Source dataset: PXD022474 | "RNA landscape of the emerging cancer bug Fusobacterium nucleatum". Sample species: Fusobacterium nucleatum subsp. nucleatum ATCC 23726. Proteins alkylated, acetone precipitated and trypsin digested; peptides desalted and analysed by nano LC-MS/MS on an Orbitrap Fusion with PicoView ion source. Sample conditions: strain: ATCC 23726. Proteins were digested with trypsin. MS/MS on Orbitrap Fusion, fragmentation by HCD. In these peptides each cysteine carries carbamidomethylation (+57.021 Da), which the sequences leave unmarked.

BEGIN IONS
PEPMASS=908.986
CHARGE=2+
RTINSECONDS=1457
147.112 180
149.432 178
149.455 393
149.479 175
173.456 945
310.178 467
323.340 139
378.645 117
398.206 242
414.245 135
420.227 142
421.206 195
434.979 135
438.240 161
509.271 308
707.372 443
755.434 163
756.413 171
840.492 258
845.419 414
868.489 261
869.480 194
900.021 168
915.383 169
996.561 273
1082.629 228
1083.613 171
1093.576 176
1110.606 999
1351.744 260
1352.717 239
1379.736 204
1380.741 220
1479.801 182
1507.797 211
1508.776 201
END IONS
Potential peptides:
1. RLSGNLNIGANPTAQYK, 99%
Molecular formula: C78H129N25O25
Monoisotopic mass: 1815.9591 Da
Protein's organism: Fusobacterium nucleatum
Neutral mass: 1815.957 Da
Peak annotations:
147.112 y1
310.178 y2
438.240 y3
509.271 y4
707.372 y6
414.245 b4
868.489 b8
996.561 b10
1110.606 b11
1379.736 b14
1507.797 b15
420.227 y3-H2O
421.206 y3-NH3
1093.576 b11-NH3
1351.744 a14
1479.801 a15
398.206 internal PTAQ
1380.741 b14 iso1